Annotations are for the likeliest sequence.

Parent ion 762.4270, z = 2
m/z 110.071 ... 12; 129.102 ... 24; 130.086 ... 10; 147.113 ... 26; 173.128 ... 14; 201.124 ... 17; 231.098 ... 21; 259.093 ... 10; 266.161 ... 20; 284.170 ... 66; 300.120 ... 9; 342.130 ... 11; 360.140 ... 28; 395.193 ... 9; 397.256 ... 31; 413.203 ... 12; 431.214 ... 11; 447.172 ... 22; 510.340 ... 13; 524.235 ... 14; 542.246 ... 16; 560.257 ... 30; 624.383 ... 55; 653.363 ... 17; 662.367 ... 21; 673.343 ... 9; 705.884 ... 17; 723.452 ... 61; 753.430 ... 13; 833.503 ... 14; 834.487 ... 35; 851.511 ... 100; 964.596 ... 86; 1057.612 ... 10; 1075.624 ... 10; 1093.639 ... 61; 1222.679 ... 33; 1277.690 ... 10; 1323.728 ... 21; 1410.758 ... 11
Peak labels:
110.071  imm(H)
129.102  y_1-H2O
130.086  y_1-NH3
147.113  y_1
173.128  a_2
201.124  b_2
231.098  int(TE)
259.093  int(EE)
266.161  y_2-H2O
284.170  y_2
342.130  int(TEE-H2O)
360.140  int(TEE)
397.256  y_3
413.203  b_4-H2O
431.214  b_4
447.172  int(STEE)
510.340  y_4
542.246  b_5-H2O
560.257  b_5
624.383  y_5
653.363  y_11-H2O(2+)
662.367  y_11(2+)
673.343  b_6
705.884  y_12(2+)
723.452  y_6
834.487  y_7-NH3
851.511  y_7
964.596  y_8
1075.624  y_9-H2O
1093.639  y_9
1222.679  y_10
1323.728  y_11
1410.758  y_12
Ranked matches:
- LSTEEIQVNIIHK (confident, 99%)
Mods: none; Calculated monoisotopic mass: 1522.8355 Da; Precursor mass error: +2.6 ppm; Bond coverage: 12 of 12; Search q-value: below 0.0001; Protein's organism: Cellulophaga lytica; Observed mass: 1522.839 Da; Order not shown by the fragments: none

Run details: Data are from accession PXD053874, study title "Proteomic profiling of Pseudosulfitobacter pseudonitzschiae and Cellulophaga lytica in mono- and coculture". The study covers Cellulophaga lytica and Pseudosulfitobacter pseudonitzschiae. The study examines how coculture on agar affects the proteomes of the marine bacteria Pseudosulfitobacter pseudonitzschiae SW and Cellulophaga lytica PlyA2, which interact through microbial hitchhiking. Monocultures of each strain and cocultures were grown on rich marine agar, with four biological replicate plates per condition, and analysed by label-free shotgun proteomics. Sample conditions: material: cells from agar colonies; medium: RMAR agar (1.2% agar). The digest was prepared with trypsin. Mass spectrometer Orbitrap Exploris 480, fragmentation HCD.